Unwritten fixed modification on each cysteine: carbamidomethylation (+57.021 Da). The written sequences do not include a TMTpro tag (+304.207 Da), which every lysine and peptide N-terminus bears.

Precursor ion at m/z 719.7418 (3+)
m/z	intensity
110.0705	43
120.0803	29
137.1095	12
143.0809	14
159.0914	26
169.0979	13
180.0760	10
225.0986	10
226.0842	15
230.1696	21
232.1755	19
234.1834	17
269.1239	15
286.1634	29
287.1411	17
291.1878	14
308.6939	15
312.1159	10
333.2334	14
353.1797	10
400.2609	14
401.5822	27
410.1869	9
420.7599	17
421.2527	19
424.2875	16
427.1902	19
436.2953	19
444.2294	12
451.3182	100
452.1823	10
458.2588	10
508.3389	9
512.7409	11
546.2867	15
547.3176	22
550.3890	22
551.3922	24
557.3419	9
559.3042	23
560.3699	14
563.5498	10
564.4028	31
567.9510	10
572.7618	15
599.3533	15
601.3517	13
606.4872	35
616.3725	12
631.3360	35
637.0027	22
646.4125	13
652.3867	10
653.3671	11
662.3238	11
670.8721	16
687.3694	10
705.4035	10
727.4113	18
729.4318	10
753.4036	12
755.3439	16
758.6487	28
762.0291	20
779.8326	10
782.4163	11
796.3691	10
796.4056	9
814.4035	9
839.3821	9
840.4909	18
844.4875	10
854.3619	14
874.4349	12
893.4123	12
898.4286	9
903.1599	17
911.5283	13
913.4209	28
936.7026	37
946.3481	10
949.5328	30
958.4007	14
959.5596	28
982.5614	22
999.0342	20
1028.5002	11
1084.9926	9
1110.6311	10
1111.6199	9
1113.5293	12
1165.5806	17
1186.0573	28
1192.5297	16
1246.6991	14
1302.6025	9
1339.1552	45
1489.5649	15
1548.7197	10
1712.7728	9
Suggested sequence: FFQLAAQWSSHVK, probability 0.99
PTMs: only the fixed ones
Monoisotopic mass: 2156.2028 Da
Precursor error: +0.4 ppm
Share of listed intensity explained: 21%
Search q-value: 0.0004
Protein: Phosphofurin acidic cluster sorting protein 2 (PACS2, Q86VP3)
Neutral mass: 2156.204 Da
Fragment ions:
110.0705 imm. H
120.0803 imm. F
159.0914 imm. W
424.2875 a1
451.3182 y1
550.3890 y2
599.3533 b2
727.4113 b3
840.4909 b4
844.4875 y5-NH3
911.5283 b5
982.5614 b6
1110.6311 b7
1246.6991 y8

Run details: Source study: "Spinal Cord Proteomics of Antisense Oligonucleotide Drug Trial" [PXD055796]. Sample source (organism): Homo sapiens. Experimental condition: run type: fraction series; material: spinal cord tissue; extract: high-pH reversed-phase peptide fraction; fraction: 57. Proteolysis: trypsin. Mass spectrometer Orbitrap Astral, fragmentation HCD.